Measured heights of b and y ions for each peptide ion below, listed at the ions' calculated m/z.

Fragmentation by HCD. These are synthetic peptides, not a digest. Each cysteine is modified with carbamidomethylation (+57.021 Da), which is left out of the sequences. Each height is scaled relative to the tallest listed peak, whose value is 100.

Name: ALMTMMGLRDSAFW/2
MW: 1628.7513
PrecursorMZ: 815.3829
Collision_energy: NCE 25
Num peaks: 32
185.128 26 b2
205.097 73 y1
316.169 13 b3
352.166 89 y2
417.217 24 b4
423.203 3 y3
510.235 1 y4
541.758 1 y9++
548.257 18 b5
560.769 3 b10++
604.285 11 b11++
607.278 4 y10++
625.262 1 y5
639.804 9 b12++
657.802 3 y11++
679.298 9 b6
713.338 7 b13++
723.322 8 y12++
736.319 4 b7
781.363 29 y6
849.403 3 b8
894.447 15 y7
951.468 76 y8
1005.504 14 b9
1082.509 72 y9
1120.531 6 b10
1207.563 14 b11
1213.549 35 y10
1278.600 100 b12
1314.597 41 y11
1425.669 61 b13
1445.637 13 y12

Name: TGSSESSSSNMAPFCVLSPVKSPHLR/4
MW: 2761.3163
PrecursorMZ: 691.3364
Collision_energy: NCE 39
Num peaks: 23
159.076 16 b2
175.119 55 y1
288.203 18 y2
369.224 8 y6++
418.759 3 y7++
467.285 18 y8++
510.801 16 y9++
522.315 41 y4
567.343 9 y10++
609.347 49 y5
616.877 8 y11++
696.893 25 y12++
737.442 31 y6
770.427 16 y13++
818.953 53 y14++
836.510 10 y7
854.472 12 y15++
933.563 100 y8
1020.595 71 y9
1133.679 43 y10
1232.747 15 y11
1392.778 13 y12
1636.899 4 y14

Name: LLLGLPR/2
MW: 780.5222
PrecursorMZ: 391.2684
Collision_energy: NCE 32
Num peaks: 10
175.119 4 y1
227.175 18 b2
272.172 8 y2
278.184 1 y5++
340.259 1 b3
385.256 3 y3
397.281 1 b4
442.277 44 y4
555.361 100 y5
668.445 15 y6

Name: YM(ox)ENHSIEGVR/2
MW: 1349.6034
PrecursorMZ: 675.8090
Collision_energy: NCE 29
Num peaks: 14
175.119 50 y1
311.106 46 b2
331.209 80 y3
399.217 16 y7++
456.238 17 y8++
460.251 41 y4
520.760 38 y9++
573.336 40 y5
594.277 48 y10++
660.367 100 y6
691.250 12 b5
797.426 72 y7
911.469 61 y8
1040.512 93 y9

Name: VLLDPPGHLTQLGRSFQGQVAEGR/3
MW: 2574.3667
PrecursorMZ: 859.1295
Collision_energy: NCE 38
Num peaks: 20
175.119 24 y1
213.160 60 b2
232.140 57 y2
326.244 5 b3
432.220 9 y4
531.289 10 y5
646.329 11 y12++
659.347 5 y6
702.871 11 y13++
716.369 17 y7
766.900 11 y14++
817.424 61 y15++
844.427 14 y8
873.966 50 y16++
942.495 23 y17++
971.006 20 y18++
991.496 8 y9
1019.532 63 y19++
1068.059 100 y20++
1078.528 12 y10

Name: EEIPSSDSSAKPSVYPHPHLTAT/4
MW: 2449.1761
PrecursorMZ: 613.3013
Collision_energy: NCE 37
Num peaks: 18
120.066 31 y1
191.103 12 y2
259.092 100 b2
372.177 4 b3
469.229 9 b4
542.293 6 y5
568.298 3 y10++
639.346 39 y6
693.676 2 y20+++
776.405 6 y7
789.370 10 b15++
837.896 7 b16++
873.458 23 y8
947.968 2 y18++
991.484 5 y19++
1036.521 6 y9
1222.621 5 y11
1319.674 32 y12

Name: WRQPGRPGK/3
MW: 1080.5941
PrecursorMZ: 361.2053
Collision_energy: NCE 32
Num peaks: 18
147.113 31 y1
151.097 5 y3++
204.134 33 y2
236.127 7 b3++
301.187 60 y3
306.185 31 y6++
313.164 11 b5++
343.188 94 b2
370.214 2 y7++
391.214 46 b6++
448.265 100 y8++
457.288 11 y4
468.252 50 b8++
471.246 43 b3
514.310 74 y5
611.362 78 y6
625.320 15 b5
739.421 10 y7

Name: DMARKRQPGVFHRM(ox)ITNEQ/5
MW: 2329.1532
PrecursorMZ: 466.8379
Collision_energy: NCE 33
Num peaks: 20
147.076 100 y1
247.075 6 b2
276.119 2 y2
347.519 3 b9+++
379.708 12 b6++
380.542 4 b10+++
443.737 8 b7++
475.251 19 b12+++
492.264 15 b8++
520.775 16 b9++
527.284 38 b13+++
570.309 34 b10++
576.296 22 b14+++
576.958 13 y14+++
613.991 18 b15+++
643.843 17 b11++
647.673 33 b16+++
671.690 10 y16+++
685.688 90 b17+++
728.702 6 b18+++

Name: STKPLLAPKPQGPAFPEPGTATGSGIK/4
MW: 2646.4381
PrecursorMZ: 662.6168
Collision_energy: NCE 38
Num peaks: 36
147.113 15 y1
189.087 5 b2
260.197 4 y2
317.182 10 b3
317.218 9 y3
356.224 2 b7++
396.217 2 y9++
404.250 10 y4
406.912 2 b12+++
414.235 4 b4
444.743 66 y10++
461.272 24 y5
527.319 7 b5
557.791 1 y12++
562.320 34 y6
581.353 2 b11++
609.864 21 b12++
633.357 27 y7
640.403 22 b6
646.342 2 y20+++
658.390 2 b13++
693.909 18 b14++
711.440 19 b7
715.370 3 y15++
734.404 22 y8
767.443 15 b15++
791.426 45 y9
880.491 2 b17++
888.479 100 y10
936.588 2 b9
1017.521 3 y11
1114.574 5 y12
1122.605 2 b23++
1161.699 2 b11
1218.720 9 b12
1533.879 2 b15

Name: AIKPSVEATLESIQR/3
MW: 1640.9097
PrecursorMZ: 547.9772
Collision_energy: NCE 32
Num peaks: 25
175.119 17 y1
185.128 7 b2
252.150 1 y4++
303.178 11 y2
313.223 2 b3
363.213 3 b7++
373.214 2 y6++
398.732 2 b8++
416.262 10 y3
423.738 1 y7++
449.256 2 b9++
497.308 2 b5
503.294 56 y4
596.377 9 b6
632.336 100 y5
665.354 1 y12++
725.419 15 b7
729.402 4 y13++
745.420 34 y6
796.456 14 b8
846.468 18 y7
897.504 11 b9
917.505 7 y8
1010.588 1 b10
1046.548 2 y9

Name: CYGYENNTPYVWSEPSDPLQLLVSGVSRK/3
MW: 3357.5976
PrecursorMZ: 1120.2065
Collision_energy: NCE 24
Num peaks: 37
147.113 1 y1
324.101 28 b2
381.123 39 b3
390.246 7 y3
479.806 5 y9++
543.835 10 y10++
544.186 15 b4
546.336 9 y5
633.368 29 y6
648.904 61 y12++
673.229 16 b5
732.436 14 y7
787.272 10 b6
798.459 96 y15++
845.520 13 y8
862.981 14 y16++
901.315 9 b7
906.497 48 y17++
958.604 8 y9
999.536 73 y18++
1002.362 22 b8
1049.071 11 y19++
1086.663 4 y10
1130.602 4 y20++
1179.129 100 y21++
1229.652 23 y22++
1286.674 13 y23++
1296.800 27 y12
1343.695 32 y24++
1361.547 20 b11
1408.217 34 y25++
1489.748 10 y26++
1518.259 40 y27++
1547.626 6 b12
1595.911 16 y15
1634.658 3 b13
1763.701 5 b14